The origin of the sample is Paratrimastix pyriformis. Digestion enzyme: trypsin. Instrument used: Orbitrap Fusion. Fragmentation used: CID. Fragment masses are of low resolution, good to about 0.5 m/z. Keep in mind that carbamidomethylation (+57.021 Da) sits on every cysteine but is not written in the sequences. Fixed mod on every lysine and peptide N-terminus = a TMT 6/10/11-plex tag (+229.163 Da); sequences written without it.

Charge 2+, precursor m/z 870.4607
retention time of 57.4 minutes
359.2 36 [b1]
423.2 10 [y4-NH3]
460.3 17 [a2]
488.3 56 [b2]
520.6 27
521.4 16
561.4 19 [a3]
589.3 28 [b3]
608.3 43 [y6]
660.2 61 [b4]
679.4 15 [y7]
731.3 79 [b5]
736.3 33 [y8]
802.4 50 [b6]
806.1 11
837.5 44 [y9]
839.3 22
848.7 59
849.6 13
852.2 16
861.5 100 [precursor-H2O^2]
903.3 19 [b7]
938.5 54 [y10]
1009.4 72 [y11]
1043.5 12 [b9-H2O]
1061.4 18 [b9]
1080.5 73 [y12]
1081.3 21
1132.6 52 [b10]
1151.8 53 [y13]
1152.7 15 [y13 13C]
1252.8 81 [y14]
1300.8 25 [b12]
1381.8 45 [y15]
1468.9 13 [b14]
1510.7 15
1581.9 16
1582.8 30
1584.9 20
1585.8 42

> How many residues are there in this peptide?
16 residues.

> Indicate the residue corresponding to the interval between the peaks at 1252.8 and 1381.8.
Measured gap 129.0 versus residue mass 129.0: a match to glutamate (E).

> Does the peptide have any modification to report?
Modifications to report: none.

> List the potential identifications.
{"EETAAATTGAPAPAPR": 0.99}

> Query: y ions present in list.
y6, y7, y8, y9, y10, y11, y12, y13, y14 and y15.